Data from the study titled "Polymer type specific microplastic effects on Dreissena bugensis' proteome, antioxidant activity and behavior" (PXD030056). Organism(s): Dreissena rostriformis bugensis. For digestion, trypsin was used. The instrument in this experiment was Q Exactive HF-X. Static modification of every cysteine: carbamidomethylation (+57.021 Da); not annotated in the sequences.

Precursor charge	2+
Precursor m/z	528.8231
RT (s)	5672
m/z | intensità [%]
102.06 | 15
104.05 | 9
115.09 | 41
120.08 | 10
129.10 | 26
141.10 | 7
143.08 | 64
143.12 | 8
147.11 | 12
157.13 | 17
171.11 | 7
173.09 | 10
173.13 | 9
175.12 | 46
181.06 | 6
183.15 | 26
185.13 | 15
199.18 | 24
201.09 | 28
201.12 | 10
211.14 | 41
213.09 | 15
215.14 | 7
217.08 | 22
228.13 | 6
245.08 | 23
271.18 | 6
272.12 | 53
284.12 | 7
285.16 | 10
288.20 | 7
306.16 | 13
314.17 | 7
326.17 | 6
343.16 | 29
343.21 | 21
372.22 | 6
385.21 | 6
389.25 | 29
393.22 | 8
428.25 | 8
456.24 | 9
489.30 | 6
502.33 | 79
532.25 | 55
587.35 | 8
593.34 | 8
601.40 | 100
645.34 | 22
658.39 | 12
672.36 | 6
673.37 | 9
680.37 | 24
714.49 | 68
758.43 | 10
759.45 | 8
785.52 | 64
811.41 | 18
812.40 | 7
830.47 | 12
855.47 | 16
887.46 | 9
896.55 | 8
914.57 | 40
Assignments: 102.06 -> imm. E, 115.09 -> a2, 143.08 -> b2, 157.13 -> int(AL-CO), 173.09 -> int(AE-CO), 175.12 -> y1, 185.13 -> int(AL), 201.09 -> int(AE), 215.14 -> int(LT), 271.18 -> y2-NH3, 272.12 -> b3, 288.20 -> y2, 314.17 -> int(EAL), 343.16 -> b4, 372.22 -> y3-NH3, 385.21 -> int(AEAL), 389.25 -> y3, 428.25 -> a5, 456.24 -> b5, 502.33 -> y4, 601.40 -> y5, 714.49 -> y6, 785.52 -> y7, 896.55 -> y8-H2O, 914.57 -> y8
Match: AAEALVLTLR
ID confidence: 99%
Alternatives: none found
Modified residues: none
Matched intensity: 58%
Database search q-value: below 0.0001
Protein: PID domain-containing protein (DPMN_030530, A0A9D4RGG7)
Protein positions: 168-177
Order not fixed by the main ion series: none